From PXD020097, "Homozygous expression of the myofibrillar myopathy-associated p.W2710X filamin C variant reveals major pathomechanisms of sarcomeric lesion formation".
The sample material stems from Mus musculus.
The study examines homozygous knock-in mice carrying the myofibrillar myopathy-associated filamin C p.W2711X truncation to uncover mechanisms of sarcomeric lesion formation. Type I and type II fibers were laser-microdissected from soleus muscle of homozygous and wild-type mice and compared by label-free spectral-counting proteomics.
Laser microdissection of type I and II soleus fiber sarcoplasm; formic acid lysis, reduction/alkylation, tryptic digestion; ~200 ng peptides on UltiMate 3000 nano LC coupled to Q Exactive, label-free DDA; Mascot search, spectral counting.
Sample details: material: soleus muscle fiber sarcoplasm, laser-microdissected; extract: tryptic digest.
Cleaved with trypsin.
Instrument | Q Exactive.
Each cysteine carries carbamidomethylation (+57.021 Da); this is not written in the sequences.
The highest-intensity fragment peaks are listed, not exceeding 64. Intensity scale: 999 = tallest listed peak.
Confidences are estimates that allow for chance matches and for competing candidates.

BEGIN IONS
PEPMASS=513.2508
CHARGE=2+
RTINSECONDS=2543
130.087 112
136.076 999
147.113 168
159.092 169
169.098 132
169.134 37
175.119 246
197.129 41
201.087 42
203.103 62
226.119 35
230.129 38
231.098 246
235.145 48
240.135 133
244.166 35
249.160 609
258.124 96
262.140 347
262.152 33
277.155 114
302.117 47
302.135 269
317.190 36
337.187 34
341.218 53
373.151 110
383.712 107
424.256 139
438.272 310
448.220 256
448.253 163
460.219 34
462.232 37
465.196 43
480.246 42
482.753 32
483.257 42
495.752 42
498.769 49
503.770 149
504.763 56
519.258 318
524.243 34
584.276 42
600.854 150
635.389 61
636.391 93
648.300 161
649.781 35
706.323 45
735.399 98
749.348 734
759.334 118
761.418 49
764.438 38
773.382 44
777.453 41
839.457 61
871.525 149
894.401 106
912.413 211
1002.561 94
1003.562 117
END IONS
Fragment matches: y1-NH3 = 130.087; imm Y = 136.076; y1 = 147.113; imm W = 159.092; internal EA = 201.087; internal TE-CO = 203.103; internal AW-CO = 230.129; internal TE = 231.098; a2 = 249.160; internal AW = 258.124; y2 = 262.140; b2 = 277.155; internal WD = 302.117; internal TEA = 302.135; internal AWD = 373.151; y3 = 448.220; internal YTEA = 465.196; y4 = 519.258; y5 = 648.300; y6 = 749.348; y7-H2O = 894.401; y7 = 912.413
Candidate: LYTEAWDK
Reliability: firm, 99%
Other contenders: n/a
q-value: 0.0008 | Taxon: Mus musculus | Order not fixed by the main ion series: none